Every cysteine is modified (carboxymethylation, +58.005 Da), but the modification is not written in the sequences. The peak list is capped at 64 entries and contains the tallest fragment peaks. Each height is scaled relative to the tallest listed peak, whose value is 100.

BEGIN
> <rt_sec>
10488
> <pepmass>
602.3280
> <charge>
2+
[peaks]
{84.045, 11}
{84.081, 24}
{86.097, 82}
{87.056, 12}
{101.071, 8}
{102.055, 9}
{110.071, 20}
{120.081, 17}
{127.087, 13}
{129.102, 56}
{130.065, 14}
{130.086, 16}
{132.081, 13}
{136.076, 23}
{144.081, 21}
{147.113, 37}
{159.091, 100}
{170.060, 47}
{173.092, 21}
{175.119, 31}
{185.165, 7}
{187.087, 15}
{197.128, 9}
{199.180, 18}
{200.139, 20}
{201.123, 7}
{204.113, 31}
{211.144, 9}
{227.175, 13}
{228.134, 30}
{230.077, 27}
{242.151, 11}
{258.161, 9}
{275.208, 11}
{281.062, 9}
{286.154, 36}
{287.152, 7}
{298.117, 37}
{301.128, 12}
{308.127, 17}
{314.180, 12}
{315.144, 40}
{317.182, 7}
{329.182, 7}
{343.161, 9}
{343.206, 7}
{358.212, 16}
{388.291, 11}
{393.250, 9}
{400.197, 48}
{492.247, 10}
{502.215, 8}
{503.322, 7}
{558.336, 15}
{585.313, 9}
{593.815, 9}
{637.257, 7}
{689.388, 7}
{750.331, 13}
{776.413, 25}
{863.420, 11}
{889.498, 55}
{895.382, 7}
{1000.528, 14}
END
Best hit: WQLSADDLKK
Probability: 90%
Modified residues: none | Elemental formula: C54H86N14O17 | Calculated mass: 1202.6295 Da | Precursor error: +9.9 ppm | Bonds covered: 7 of 9 | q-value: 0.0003 | Precursor neutral mass: 1202.641 Da
Fragment ions: 147.11 (y1) | 275.21 (y2) | 388.29 (y3) | 503.32 (y4) | 689.39 (y6) | 776.41 (y7) | 889.50 (y8) | 315.14 (b2) | 129.10 (y1-H2O) | 130.09 (y1-NH3) | 1000.53 (y9-NH3) | 298.12 (b2-NH3) | 287.15 (a2) | 329.18 (int QLS) | 84.05 (immonium Q-NH3) | 84.08 (immonium K-NH3) | 86.10 (immonium L/I) | 101.07 (immonium Q) | 159.09 (immonium W)

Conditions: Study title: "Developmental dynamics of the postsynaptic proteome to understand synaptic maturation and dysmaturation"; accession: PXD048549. The study covers Callithrix jacchus and Mus musculus. Conditions of this sample: health: normal; time: adult; extract: postsynaptic density fraction. The proteins were cleaved with trypsin. Run on Q Exactive HF-X, fragmented with HCD.